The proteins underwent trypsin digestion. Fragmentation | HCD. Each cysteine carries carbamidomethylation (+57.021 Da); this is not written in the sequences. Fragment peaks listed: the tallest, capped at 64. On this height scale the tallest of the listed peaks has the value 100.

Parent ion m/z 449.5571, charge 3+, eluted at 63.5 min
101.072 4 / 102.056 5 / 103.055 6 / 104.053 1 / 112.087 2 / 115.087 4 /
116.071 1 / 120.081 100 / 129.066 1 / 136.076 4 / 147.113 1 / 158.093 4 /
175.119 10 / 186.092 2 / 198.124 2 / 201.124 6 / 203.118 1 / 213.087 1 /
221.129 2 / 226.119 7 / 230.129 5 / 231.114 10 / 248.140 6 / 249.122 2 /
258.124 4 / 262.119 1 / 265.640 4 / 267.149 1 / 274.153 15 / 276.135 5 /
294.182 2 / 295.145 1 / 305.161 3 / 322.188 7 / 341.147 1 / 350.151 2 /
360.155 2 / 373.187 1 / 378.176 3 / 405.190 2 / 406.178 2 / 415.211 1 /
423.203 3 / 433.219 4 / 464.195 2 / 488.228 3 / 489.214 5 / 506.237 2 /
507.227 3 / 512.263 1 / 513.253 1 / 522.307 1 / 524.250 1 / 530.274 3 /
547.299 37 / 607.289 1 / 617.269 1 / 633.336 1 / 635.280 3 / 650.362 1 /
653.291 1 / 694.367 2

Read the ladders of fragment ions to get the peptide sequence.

Precursor: m/z 449.5571; charge: 3+; neutral mass: 1345.649 Da.

Here is the y series, read from the C-terminus and starting from water plus a proton (19.018):
y1 175.119: +156.101 = R
y2 322.188: +147.069 = F
y4 547.299: +225.111 = possibly P + Q (order not shown)
y5 694.367: +147.068 = F
Last y ion to whole peptide (MH+): 652.29 = residues left unassigned

b series, N-terminal residue first, counted from a proton (1.007):
b2 276.135: +275.128 = possibly F + Q, or K + M(+15.99) (order not shown)
b3 423.203: +147.068 = F
b4 524.250: +101.047 = T
b5 653.291: +129.041 = E

What the steps support is [275.128 Da]FTEF[225.111 Da]FR; they leave the rest open.

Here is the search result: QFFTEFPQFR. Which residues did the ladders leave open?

275.128 = QF (calculated 275.127)
225.111 = PQ (calculated 225.111)
The whole peptide comes to 1345.646 Da, against 1345.649 measured.

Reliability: 99%
Assignments: y1 (175.12), y2 (322.19), y4 (547.30), y4 2+ (274.15), y5 (694.37), b2 (276.14), b3 (423.20), b4 (524.25), b5 (653.29), y1-NH3 (158.09), y2-NH3 (305.16), y3-NH3 (433.22), y4-NH3 (530.27), y4-NH3 2+ (265.64), b2-H2O (258.12), b3-H2O (405.19), b3-NH3 (406.18), b4-H2O (506.24), b4-NH3 (507.23), b5-H2O (635.28), a1 (101.07), a2 (248.14), int. PQ-CO (198.12), int. FT-CO (221.13), int. PQ (226.12), int. FT-H2O (231.11), int. FT (249.12), int. FF-CO (267.15), int. FF (295.15), int. FPQ (373.19), immonium E (102.06), immonium R-NH3 (112.09), immonium F (120.08)